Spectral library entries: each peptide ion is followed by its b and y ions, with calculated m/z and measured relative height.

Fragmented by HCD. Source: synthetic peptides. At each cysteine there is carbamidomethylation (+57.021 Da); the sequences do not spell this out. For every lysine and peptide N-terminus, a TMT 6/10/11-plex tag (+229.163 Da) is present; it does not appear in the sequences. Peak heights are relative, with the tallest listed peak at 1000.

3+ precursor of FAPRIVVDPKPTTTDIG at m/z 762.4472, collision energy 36
189.123(20) y2
351.218(60) b4^2
377.239(30) b1
407.760(10) b5^2
448.276(60) b2
457.295(20) b6^2
506.829(20) b7^2
564.342(1000) b8^2
704.346(30) y7
791.498(40) b10^2
1049.109(20) b15^2
1127.677(100) b8
1158.657(120) y9

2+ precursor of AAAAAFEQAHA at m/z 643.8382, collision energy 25
227.114(960) y2
298.151(220) y3
301.207(70) b1
372.244(50) b2
426.210(130) y4
443.282(70) b3
514.319(110) b4
555.252(40) y5
599.314(1000) b10^2
702.321(40) y6
732.424(250) b6
773.358(30) y7
861.467(270) b7
986.469(50) y10
989.525(260) b8
1060.562(760) b9

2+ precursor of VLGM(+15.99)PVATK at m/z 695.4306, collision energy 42
329.239(1000) b1
372.744(20) y5^2
376.276(480) y1
442.323(320) b2
477.323(300) y2
499.344(460) b3
548.361(310) y3
646.380(40) b4
647.429(40) y4
744.482(300) y5
842.501(10) b6

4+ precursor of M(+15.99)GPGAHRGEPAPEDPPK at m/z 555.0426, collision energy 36
237.168(170) y2^2
285.694(730) y3^2
343.208(20) y4^2
376.276(270) y1
377.206(20) b1
380.192(40) b9^3
412.543(100) b10^3
436.222(50) b11^3
456.255(40) y6^2
468.573(20) b12^3
473.328(1000) y2
476.753(20) b7^2
511.587(10) b13^3
549.930(30) b14^3
569.785(150) b9^2
570.381(430) y3
588.301(10) b4
618.311(60) b10^2
653.830(690) b11^2
685.408(30) y4
766.878(90) b13^2
824.391(280) b14^2

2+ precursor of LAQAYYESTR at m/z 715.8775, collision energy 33
175.119(780) y1
276.167(90) y2
343.254(1000) b1
363.199(690) y3
414.291(550) b2
492.241(80) y4
542.350(490) b3
613.387(670) b4
655.305(90) y5
776.450(820) b5
818.368(220) y6
889.405(370) y7
939.514(410) b6
1017.464(380) y8
1068.556(560) b7
1088.501(990) y9
1155.588(180) b8
1256.636(160) b9

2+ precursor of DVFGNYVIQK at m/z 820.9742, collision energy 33
345.197(1000) b1
376.276(757) y1
444.266(729) b2
504.334(872) y2
591.334(543) b3
617.418(843) y3
648.355(229) b4
716.487(414) y4
762.398(557) b5
879.550(243) y5
925.462(671) b6
993.593(114) y6
1024.530(657) b7
1050.615(471) y7
1137.614(400) b8
1197.683(400) y8
1265.673(186) b9
1296.751(214) y9

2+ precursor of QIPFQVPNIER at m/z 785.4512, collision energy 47
175.119(290) y1
304.162(40) y2
358.229(1000) b1
417.246(30) y3
471.313(280) b2
628.341(90) y5
715.434(40) b4
727.410(20) y6
843.493(30) b5
855.468(10) y7
1099.589(30) y9

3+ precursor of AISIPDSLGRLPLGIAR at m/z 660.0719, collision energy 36
175.119(240) y1
246.156(20) y2
301.207(130) b1
313.703(30) y6^2
414.291(100) b2
416.262(40) y4
476.806(20) y9^2
501.323(200) b3
529.346(20) y5
533.348(20) y10^2
576.864(1000) y11^2
614.407(310) b4
620.367(120) b10^2
626.398(240) y6
634.378(10) y12^2
676.909(40) b11^2
682.904(80) y13^2
739.482(140) y7
781.977(30) b13^2
782.962(120) y15^2
810.488(210) b14^2
826.487(360) b6
839.504(120) y16^2
867.030(120) b15^2
902.548(130) b16^2
913.519(80) b7
1026.603(20) b8
1083.625(10) b9
1152.721(10) y11
1364.801(20) y13